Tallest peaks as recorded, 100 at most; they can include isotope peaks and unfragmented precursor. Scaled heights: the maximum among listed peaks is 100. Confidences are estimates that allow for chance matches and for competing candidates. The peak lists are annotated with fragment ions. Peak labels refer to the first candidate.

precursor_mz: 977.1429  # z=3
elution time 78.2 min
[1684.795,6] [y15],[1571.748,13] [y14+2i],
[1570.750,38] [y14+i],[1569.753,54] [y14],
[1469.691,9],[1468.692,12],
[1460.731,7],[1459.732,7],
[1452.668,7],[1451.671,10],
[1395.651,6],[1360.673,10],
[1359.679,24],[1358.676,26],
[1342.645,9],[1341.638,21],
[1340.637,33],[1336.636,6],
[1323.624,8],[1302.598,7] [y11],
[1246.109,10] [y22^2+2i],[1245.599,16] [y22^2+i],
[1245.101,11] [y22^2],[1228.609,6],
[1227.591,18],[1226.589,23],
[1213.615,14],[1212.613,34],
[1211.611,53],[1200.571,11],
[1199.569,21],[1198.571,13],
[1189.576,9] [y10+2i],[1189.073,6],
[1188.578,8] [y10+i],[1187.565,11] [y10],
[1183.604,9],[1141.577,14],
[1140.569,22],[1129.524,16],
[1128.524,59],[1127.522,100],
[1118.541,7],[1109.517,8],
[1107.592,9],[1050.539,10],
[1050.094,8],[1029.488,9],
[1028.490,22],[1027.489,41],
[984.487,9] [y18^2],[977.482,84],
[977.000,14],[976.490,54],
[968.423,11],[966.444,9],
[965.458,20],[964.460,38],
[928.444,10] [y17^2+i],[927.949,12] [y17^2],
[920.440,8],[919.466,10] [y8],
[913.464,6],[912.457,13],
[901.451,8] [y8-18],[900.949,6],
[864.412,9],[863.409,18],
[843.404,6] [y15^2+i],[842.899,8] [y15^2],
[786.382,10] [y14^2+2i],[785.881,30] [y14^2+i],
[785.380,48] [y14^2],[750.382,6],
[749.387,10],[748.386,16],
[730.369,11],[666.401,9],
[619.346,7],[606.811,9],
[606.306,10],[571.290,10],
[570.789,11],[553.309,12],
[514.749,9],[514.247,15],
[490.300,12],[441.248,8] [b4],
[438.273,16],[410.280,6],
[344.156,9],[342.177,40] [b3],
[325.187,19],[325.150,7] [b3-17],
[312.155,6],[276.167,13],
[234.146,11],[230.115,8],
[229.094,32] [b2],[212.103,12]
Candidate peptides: {"NNLVFMNEIGLDPGLDHMSAMQVIDR": 0.90}
Molecular formula: C125H201N35O40S3 | Theoretical neutral mass: 2928.3932 Da | Error: +4.7 ppm

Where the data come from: Sample from Maribacter sp. MAR_2009_72. Conditions of this sample: strain: MAR_2009_72 (DSM 29384); material: cells; medium: HaHa_100V with 0.3 g/L casamino acids; treatment: galactose; dose: 2 g/L; time: harvest at OD600 0.25. The digesting enzyme was trypsin. MS/MS on Q Exactive HF, fragmentation by HCD.